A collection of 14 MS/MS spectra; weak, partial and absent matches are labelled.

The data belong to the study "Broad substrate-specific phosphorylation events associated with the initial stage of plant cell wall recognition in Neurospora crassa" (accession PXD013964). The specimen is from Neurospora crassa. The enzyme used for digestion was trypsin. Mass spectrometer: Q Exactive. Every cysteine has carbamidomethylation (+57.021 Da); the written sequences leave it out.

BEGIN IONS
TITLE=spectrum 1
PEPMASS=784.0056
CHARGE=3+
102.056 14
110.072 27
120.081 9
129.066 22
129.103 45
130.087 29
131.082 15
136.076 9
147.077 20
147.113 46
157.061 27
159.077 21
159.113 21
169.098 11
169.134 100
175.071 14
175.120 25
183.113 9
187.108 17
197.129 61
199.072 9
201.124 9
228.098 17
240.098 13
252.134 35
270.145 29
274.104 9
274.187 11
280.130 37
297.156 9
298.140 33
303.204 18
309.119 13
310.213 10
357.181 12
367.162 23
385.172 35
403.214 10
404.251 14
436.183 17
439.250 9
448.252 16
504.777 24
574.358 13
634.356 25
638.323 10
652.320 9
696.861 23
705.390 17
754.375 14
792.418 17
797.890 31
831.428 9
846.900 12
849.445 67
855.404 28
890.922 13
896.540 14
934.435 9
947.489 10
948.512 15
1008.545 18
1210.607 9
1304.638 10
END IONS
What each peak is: 129.103: y1-H2O; 130.087: y1-NH3; 136.076: imm Y; 147.113: y1; 199.072: b2; 270.145: a3; 274.104: int(SAD); 280.130: b3-H2O; 298.140: b3; 303.204: y3; 367.162: b4-H2O; 385.172: b4; 404.251: y4; 504.777: y9++; 574.358: y6; 696.861: y13-H3PO4++; 754.375: y14-H3PO4++; 797.890: y15-H3PO4++; 855.404: y16-H3PO4++; 890.922: y17-H3PO4++; 934.435: y18-H3PO4++; 1008.545: y9; 1210.607: y11
Top candidate: [Gln->pyro-Glu]-QSVSSADSDS[Phospho]LSDYRDGLTGVK
How sure: 95%
Precursor error: -2.5 ppm
Protein match: Developmental regulator flbA (NCU08319, V5IQ27)
Observed mass: 2348.995 Da

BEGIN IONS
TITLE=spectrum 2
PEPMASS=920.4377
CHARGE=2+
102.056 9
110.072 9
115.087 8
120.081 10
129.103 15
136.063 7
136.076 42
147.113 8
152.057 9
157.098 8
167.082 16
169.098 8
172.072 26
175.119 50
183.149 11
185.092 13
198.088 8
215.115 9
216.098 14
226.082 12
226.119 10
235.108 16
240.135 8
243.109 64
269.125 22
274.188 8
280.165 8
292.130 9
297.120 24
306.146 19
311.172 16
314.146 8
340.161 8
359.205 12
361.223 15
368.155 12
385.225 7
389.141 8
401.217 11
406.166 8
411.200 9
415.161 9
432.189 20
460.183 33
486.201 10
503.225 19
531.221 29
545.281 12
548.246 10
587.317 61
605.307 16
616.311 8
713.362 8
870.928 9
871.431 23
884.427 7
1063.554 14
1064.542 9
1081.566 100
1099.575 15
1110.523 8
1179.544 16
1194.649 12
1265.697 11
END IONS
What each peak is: 102.056: imm E; 136.076: imm Y; 172.072: b2; 175.119: y1; 198.088: int(GTG-H2O); 215.115: a3; 216.098: int(GTG); 226.082: b3-NH3; 235.108: int(AY); 243.109: b3; 274.188: y2; 292.130: int(GAY); 306.146: int(AYA); 361.223: y3; 389.141: b4-NH3; 460.183: b5-NH3; 531.221: b6-NH3; 548.246: b6; 587.317: y5; 713.362: y7-H3PO4; 1081.566: y11-H3PO4; 1179.544: y11; 1194.649: y12-H3PO4; 1265.697: y13-H3PO4
Top candidate: NGAYAALPLGTGS[Phospho]PESVR
How sure: 95%
Precursor error: +2.4 ppm
Protein match: LAlv9 family protein (NCU07023, V5IMN4)
Observed mass: 1838.861 Da

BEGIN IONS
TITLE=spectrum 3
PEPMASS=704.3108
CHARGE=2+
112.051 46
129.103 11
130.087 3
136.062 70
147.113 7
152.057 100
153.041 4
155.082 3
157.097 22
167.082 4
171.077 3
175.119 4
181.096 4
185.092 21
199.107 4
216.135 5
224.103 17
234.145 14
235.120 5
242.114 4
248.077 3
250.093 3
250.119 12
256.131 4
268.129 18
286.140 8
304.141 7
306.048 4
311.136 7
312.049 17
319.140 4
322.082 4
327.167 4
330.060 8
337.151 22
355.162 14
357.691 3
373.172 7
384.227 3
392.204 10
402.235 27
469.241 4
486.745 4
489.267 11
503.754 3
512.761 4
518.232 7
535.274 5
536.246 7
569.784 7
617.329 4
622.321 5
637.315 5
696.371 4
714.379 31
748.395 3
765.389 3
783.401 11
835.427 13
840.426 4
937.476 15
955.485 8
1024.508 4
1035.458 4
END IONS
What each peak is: 129.103: y1-H2O; 130.087: y1-NH3; 147.113: y1; 157.097: a2; 167.082: b2-H2O; 185.092: b2; 216.135: y2-H2O; 224.103: int(SPG-H2O); 234.145: y2; 242.114: int(SPG); 256.131: int(ASP); 268.129: b3-H2O; 286.140: b3; 322.082: int(PGS[Phospho]); 327.167: int(ASPA); 355.162: b4-H2O; 357.691: y8++; 373.172: b4; 384.227: y4-H2O; 392.204: y9-H3PO4++; 402.235: y4; 469.241: y11-H3PO4++; 489.267: y5; 512.761: y12-H3PO4++; 518.232: y11++; 617.329: y7; 696.371: y8-H2O; 714.379: y8; 783.401: y9-H3PO4; 840.426: y10-H3PO4; 937.476: y11-H3PO4; 1024.508: y12-H3PO4; 1035.458: y11
Top candidate: SPTSPGS[Phospho]PGASPASK
How sure: 99%
Precursor error: -0.6 ppm
Protein match: Uncharacterized protein (NCU01283, V5IMD1)
Observed mass: 1406.607 Da

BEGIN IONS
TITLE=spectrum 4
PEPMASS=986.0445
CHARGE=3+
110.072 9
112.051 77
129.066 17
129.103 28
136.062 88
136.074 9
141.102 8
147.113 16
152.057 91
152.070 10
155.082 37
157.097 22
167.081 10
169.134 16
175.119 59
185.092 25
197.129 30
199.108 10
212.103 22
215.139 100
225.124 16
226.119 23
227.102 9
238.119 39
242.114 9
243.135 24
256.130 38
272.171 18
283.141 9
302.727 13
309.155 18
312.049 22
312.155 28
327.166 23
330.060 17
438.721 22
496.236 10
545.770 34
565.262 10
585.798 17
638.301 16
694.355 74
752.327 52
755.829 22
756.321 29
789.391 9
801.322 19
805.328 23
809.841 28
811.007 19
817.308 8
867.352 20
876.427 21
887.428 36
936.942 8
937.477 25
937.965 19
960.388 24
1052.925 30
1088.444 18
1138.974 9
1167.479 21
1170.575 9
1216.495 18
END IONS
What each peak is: 175.119: y1; 215.139: a2; 225.124: b2-H2O; 238.119: int(PGT-H2O); 242.114: int(SPG); 243.135: b2; 256.130: int(PGT); 312.155: b3-H2O; 327.166: int(PGTA); 438.721: y7-H3PO4++; 496.236: y8-H3PO4++; 545.770: y9-H3PO4++; 789.391: y6-H2O; 801.322: y14-H3PO4++; 876.427: y7-H3PO4
Top candidate: EISPGTAGQADDDGGDS[Phospho]DVDS[Phospho]EAEFRR
How sure: 35%
Could also be: EIS[Phospho]PGTAGQADDDGGDSDVDS[Phospho]EAEFRR [20%]
Observed mass: 2955.112 Da

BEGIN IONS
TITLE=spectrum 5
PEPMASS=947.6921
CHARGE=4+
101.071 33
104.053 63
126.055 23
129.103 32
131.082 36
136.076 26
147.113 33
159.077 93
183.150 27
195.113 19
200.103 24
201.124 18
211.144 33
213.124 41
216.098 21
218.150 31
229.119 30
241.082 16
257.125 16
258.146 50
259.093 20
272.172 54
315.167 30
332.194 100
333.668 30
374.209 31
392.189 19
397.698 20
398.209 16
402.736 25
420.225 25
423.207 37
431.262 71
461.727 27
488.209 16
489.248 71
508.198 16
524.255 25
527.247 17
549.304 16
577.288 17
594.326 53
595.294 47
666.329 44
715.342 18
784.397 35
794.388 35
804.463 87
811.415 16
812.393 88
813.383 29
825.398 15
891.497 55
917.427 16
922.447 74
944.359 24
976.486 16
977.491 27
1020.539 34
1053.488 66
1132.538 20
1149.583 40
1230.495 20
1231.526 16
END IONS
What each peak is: 101.071: imm Q; 104.053: imm M; 129.103: y1-H2O; 131.082: a2; 136.076: imm Y; 147.113: y1; 159.077: b2; 183.150: int(PL-CO); 195.113: int(PP); 200.103: int(AQ); 201.124: y2-NH3; 211.144: int(PL); 216.098: int(ASG); 218.150: y2; 229.119: int(VE); 241.082: int(EE-H2O); 257.125: int(QQ); 258.146: b3; 259.093: int(EE); 315.167: y3-NH3; 332.194: y3; 374.209: int(PLY); 402.736: y7++; 420.225: int(PPPQ); 423.207: int(PPPM); 431.262: y4; 524.255: int(PPPMT); 549.304: b6; 594.326: y5; 595.294: int(PPPMTA); 804.463: y7; 891.497: y8; 1020.539: y9; 1149.583: y10
Top candidate: SAVPPPMTAAQQMPPPQS[Phospho]PEMASGAVEESPLYVNAK
How sure: 60%
Could also be: SAVPPPMT[Phospho]AAQQMPPPQSPEMASGAVEESPLYVNAK [20%]; SAVPPPMTAAQQMPPPQSPEMAS[Phospho]GAVEESPLYVNAK [10%]
Protein match: Transcriptional activator HAP2 (NCU03033, Q7SGY4)
Observed mass: 3786.739 Da

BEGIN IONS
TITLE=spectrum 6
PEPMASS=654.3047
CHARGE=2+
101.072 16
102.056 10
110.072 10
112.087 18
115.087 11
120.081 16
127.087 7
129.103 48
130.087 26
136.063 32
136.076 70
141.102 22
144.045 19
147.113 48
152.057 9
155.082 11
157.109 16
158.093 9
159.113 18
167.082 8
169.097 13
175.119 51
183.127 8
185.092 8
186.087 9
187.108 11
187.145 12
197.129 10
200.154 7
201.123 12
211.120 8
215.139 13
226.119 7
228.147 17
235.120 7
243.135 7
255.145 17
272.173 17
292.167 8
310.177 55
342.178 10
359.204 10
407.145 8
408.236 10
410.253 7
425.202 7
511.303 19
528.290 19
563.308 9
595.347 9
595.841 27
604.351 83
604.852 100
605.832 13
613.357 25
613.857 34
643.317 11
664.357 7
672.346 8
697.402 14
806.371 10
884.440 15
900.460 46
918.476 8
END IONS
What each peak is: 112.087: imm R-NH3; 129.103: y1-H2O; 130.087: y1-NH3; 136.076: imm Y; 147.113: y1; 200.154: a2; 211.120: b2-NH3; 228.147: b2; 292.167: y2-H2O; 310.177: y2; 408.236: b4-H3PO4; 425.202: y3; 672.346: b6-H3PO4; 900.460: b8-H3PO4
Top candidate: RAPT[Phospho]YTLDYK
How sure: 60%
Could also be: RAPTYT[Phospho]LDYK [35%]
Protein match: Uncharacterized protein (NCU01297, Q1K7W7)
Observed mass: 1306.595 Da

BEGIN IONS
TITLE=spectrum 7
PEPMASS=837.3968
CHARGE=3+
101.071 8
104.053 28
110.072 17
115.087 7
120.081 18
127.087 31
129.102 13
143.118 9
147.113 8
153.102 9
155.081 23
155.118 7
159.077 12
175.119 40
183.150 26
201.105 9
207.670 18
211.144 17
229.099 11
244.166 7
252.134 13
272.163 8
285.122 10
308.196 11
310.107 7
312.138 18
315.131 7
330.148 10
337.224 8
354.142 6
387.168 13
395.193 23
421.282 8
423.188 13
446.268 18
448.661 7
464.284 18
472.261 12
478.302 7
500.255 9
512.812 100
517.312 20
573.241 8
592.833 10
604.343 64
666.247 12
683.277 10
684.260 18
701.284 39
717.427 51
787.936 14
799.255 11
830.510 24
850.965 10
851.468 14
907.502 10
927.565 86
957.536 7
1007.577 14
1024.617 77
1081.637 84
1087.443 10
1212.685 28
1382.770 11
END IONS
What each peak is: 101.071: imm Q; 104.053: imm M; 127.087: int(GP-CO); 155.081: int(GP); 159.077: b2; 175.119: y1; 183.150: int(PL-CO); 201.105: int(PM-CO); 211.144: int(PL); 229.099: int(PM); 252.134: int(GPP); 272.163: int(TGL); 308.196: int(PPL); 312.138: int(PMT-H2O); 315.131: b4-H3PO4; 330.148: int(PMT); 387.168: int(PMTG); 421.282: int(PPLL); 446.268: y4; 464.284: y9++; 500.255: int(PMTGL); 512.812: y10++; 517.312: y5; 604.343: y6; 701.284: b8-H3PO4; 717.427: y7; 799.255: b8; 830.510: y8; 927.565: y9; 1024.617: y10; 1081.637: y11; 1087.443: b12-H3PO4; 1212.685: y12
Top candidate: TGS[Phospho]SSGNQPMTGLMGPPLLSASALR
How sure: 40%
Could also be: TGSS[Phospho]SGNQPMTGLMGPPLLSASALR [30%]; TGSSS[Phospho]GNQPMTGLMGPPLLSASALR [25%]
Protein match: AMI1 protein (eat-3, Q7SDY4)
Observed mass: 2509.169 Da

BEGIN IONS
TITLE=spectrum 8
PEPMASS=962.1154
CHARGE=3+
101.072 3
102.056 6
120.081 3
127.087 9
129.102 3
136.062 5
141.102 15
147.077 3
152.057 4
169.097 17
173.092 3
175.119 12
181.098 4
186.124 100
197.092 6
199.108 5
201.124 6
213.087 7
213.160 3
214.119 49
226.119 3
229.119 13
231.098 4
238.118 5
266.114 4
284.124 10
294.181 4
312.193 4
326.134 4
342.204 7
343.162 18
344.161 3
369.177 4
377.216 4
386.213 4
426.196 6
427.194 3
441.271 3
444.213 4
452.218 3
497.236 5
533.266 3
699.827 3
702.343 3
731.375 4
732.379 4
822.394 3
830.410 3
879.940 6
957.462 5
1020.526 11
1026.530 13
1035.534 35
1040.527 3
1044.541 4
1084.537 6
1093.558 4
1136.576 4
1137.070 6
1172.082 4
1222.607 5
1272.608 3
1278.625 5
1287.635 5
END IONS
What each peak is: 101.072: imm Q; 102.056: imm E; 173.092: int(TA); 175.119: y1; 181.098: int(PT-H2O); 186.124: a2; 197.092: b2-NH3; 199.108: int(PT); 201.124: int(VE-CO); 213.087: int(DP); 213.160: int(IV); 214.119: b2; 229.119: int(VE); 231.098: int(ET); 294.181: int(PTI-H2O); 312.193: int(PTI); 326.134: b3-NH3; 343.162: b3; 377.216: y3; 426.196: b4-H2O; 444.213: b4; 497.236: b5-H2O; 533.266: y5-H3PO4; 702.343: y14-H3PO4++; 830.410: y16-H3PO4++; 879.940: y17-H3PO4++; 957.462: y8; 1035.534: y20-H3PO4++; 1084.537: y20++; 1136.576: y22-H3PO4++; 1137.070: y22-H3PO4++ isotope; 1172.082: y23-H3PO4++; 1222.607: y24-H3PO4++
Top candidate: NVETASDPTIVQQGSSSPELGRSS[Phospho]TTR
How sure: 35%
Could also be: NVETASDPTIVQQGSSSPELGRS[Phospho]STTR [25%]; NVETASDPTIVQQGSSS[Phospho]PELGRSSTTR [15%]
Observed mass: 2883.324 Da

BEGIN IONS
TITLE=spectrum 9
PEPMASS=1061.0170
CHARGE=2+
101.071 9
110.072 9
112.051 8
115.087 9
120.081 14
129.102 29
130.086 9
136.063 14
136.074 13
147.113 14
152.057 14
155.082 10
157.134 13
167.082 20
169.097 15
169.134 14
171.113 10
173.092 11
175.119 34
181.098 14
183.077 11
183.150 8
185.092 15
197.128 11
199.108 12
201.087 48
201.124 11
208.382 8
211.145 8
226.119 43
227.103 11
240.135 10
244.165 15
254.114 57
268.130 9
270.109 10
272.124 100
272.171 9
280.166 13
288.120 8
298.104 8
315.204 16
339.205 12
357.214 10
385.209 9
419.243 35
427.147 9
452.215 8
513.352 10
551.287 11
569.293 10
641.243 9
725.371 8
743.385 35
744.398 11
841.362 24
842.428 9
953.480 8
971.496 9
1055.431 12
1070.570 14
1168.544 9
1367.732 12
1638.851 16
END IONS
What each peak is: 120.081: imm F; 167.082: int(PS-H2O); 169.097: int(PA); 169.134: int(VP-CO); 171.113: int(PT-CO); 173.092: a2; 175.119: y1; 181.098: int(PT-H2O); 183.077: b2-H2O; 183.150: int(IP-CO); 185.092: int(PS); 197.128: int(VP); 199.108: int(PT); 201.087: b2; 201.124: int(TV); 211.145: int(IP); 254.114: b3-H2O; 272.124: b3; 357.214: a4; 385.209: b4; 419.243: y3; 551.287: b6-H2O; 569.293: b6; 743.385: y7-H3PO4; 841.362: y7; 971.496: y9-H3PO4; 1070.570: y10-H3PO4; 1168.544: y10; 1367.732: y13-H3PO4; 1638.851: y16-H3PO4
Top candidate: EAAIPSSPTVVEVPASS[Phospho]PFR
How sure: 90%
Could also be: EAAIPSSPTVVEVPAS[Phospho]SPFR [10%]
Precursor error: +0.2 ppm
Protein match: Clockswitch protein CSW-1 (crf10-1, Q7S159)
Observed mass: 2120.019 Da

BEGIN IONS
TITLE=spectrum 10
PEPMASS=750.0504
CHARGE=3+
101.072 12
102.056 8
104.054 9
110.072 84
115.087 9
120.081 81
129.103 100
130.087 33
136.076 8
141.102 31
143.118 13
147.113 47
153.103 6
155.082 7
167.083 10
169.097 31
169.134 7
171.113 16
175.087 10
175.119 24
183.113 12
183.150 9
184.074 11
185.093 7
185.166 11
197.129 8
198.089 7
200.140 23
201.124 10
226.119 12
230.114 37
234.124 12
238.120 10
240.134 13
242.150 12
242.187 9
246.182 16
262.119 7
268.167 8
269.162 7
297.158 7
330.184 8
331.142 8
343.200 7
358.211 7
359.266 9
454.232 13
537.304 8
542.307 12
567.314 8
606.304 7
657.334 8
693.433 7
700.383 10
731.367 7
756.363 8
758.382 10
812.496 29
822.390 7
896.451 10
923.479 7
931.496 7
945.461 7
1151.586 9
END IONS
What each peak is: 101.072: imm Q; 102.056: imm E; 110.072: imm H; 120.081: imm F; 129.103: y1-H2O; 130.087: y1-NH3; 147.113: y1; 183.113: b2-NH3; 200.140: b2; 242.150: int(AVA); 246.182: y2; 268.167: int(PAV); 269.162: b3-H2O; 359.266: y3; 454.232: int(PAVAD); 567.314: int(PAVADL); 812.496: y8; 896.451: b17-H3PO4++
Top candidate: KASFIQLENTS[Phospho]HPAVADLVK
How sure: 50%
Could also be: KASFIQLENT[Phospho]SHPAVADLVK [20%]; KAS[Phospho]FIQLENTSHPAVADLVK [20%]
Protein match: Pro-apoptotic serine protease nma111 (nma111, Q7S9D2)
Observed mass: 2247.129 Da

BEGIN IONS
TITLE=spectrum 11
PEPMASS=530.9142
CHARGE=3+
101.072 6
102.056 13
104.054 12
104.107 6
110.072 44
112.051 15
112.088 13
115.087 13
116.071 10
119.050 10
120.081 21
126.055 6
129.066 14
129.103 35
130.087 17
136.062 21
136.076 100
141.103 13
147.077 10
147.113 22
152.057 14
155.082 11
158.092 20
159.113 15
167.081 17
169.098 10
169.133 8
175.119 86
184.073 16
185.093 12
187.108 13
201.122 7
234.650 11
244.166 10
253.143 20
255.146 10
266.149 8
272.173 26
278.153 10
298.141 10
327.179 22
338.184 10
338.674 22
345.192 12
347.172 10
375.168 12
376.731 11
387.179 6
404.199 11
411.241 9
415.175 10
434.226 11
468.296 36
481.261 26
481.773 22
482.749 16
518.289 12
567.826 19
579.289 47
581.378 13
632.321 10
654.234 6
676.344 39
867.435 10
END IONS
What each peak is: 101.072: a1; 102.056: imm E; 112.088: imm R-NH3; 158.092: a2; 175.119: y1; 234.650: y4++; 468.296: y4; 581.378: y5
Top candidate: QGS[Phospho]GAAGGSGAELPPVR
How sure: 40%
Could also be: QGSGAAGGS[Phospho]GAELPPVR [20%]
Observed mass: 1589.721 Da

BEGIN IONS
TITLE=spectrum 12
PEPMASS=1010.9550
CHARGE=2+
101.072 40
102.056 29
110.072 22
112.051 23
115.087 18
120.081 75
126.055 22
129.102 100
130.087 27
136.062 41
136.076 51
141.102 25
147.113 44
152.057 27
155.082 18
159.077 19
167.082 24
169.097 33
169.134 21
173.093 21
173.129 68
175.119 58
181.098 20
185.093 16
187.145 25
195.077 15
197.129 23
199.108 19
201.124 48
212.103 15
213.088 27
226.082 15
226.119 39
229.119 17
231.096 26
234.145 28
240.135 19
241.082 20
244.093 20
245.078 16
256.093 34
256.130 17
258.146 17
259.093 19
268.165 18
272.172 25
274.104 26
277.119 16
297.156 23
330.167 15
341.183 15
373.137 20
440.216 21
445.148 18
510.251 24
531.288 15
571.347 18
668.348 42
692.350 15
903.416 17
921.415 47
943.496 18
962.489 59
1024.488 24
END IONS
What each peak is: 101.072: imm Q; 102.056: imm E; 120.081: imm F; 129.102: y1-H2O; 130.087: y1-NH3; 147.113: y1; 159.077: b2; 234.145: y2; 256.093: b3-H2O; 274.104: b3; 440.216: b5-H2O; 510.251: y4; 1024.488: y9
Top candidate: ASDLAS[Phospho]ASTISGEQIFESK
How sure: 45%
Could also be: ASDLASAS[Phospho]TISGEQIFESK [30%]; ASDLASAST[Phospho]ISGEQIFESK [15%]
Protein match: Uncharacterized protein (NCU09693, V5IL77)
Observed mass: 2019.895 Da

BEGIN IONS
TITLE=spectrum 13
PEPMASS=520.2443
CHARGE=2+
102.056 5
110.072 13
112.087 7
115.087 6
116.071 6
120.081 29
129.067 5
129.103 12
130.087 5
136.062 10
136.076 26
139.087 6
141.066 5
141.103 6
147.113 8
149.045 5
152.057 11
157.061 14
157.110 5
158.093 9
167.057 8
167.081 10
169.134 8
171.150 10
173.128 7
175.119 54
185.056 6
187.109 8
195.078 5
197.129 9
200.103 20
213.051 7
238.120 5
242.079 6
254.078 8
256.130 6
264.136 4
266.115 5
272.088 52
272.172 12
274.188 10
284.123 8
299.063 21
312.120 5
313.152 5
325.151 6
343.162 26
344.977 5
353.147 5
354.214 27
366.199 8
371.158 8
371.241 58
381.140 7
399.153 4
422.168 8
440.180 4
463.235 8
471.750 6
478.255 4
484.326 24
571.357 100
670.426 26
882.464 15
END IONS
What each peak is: 112.087: imm R-NH3; 157.061: b2-H3PO4; 157.110: y1-H2O; 158.093: y1-NH3; 169.134: int(PV-CO); 175.119: y1; 187.109: int(VS); 197.129: int(PV); 272.088: b3-H3PO4; 274.188: y2; 354.214: y3-NH3; 371.158: b4-H3PO4; 371.241: y3; 484.326: y4; 571.357: y5; 670.426: y6
Top candidate: SS[Phospho]DVSLPVR
How sure: 75%
Could also be: S[Phospho]SDVSLPVR [25%]
Protein match: Uncharacterized protein (NCU06566, Q7S9H2)
Observed mass: 1038.474 Da

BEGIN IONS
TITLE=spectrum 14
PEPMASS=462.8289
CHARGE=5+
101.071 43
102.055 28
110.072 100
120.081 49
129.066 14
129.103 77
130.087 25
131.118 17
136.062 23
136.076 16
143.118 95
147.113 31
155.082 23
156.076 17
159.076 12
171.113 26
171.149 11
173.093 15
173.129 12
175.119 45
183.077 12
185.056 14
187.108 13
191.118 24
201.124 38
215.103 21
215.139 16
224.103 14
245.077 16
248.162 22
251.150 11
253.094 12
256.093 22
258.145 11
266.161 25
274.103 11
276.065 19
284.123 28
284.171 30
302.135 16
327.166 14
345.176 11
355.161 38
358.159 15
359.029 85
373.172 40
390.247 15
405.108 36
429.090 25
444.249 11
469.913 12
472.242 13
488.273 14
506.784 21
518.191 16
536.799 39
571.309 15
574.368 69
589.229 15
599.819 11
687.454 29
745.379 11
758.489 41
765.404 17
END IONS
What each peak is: 101.071: imm Q; 102.055: imm E; 110.072: imm H; 129.103: y1-H2O; 130.087: y1-NH3; 147.113: y1; 187.108: a2; 215.103: b2; 256.093: int(DSA-H2O); 258.145: int(SAV); 266.161: y2-H2O; 274.103: int(DSA); 284.123: b3-H2O; 284.171: y2; 302.135: b3; 345.176: a4; 355.161: b4-H2O; 373.172: b4; 444.249: a5; 472.242: b5; 488.273: y8++; 536.799: y9++; 571.309: y10-H3PO4++
Top candidate: VDSAVQGLEATS[Phospho]PPKESHIHK
How sure: 85%
Precursor error: +1.2 ppm
Protein match: DUF6699 domain-containing protein (NCU05498, Q7S6U1)
Observed mass: 2309.108 Da